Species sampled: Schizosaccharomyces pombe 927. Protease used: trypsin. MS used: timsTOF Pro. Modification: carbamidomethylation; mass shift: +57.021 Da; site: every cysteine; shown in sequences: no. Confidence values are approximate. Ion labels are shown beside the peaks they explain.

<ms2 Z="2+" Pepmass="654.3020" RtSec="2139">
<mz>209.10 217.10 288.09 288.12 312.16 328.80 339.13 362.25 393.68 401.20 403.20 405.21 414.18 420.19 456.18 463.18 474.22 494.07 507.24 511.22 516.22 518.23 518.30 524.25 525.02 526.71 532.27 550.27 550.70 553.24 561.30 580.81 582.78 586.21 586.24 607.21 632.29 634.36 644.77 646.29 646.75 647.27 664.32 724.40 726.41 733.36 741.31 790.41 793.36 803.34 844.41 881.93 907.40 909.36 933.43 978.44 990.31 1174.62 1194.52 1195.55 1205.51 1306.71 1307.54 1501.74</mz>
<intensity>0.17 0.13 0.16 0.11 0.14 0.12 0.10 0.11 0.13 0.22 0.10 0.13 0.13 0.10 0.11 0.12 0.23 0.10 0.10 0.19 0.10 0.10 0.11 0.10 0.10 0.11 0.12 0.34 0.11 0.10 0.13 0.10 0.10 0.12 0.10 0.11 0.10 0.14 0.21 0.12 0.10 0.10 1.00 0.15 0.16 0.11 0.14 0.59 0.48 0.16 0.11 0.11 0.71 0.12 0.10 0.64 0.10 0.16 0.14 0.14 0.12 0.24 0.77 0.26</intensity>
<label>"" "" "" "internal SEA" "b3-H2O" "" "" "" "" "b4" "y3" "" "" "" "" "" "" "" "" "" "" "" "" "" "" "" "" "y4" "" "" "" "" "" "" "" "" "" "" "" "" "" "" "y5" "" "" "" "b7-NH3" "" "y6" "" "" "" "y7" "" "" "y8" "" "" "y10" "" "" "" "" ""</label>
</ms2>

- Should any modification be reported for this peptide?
  No, there is none to report.

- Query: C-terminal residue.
  Arginine [R].

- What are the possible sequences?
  {"LSEANENFNNR": "99%"}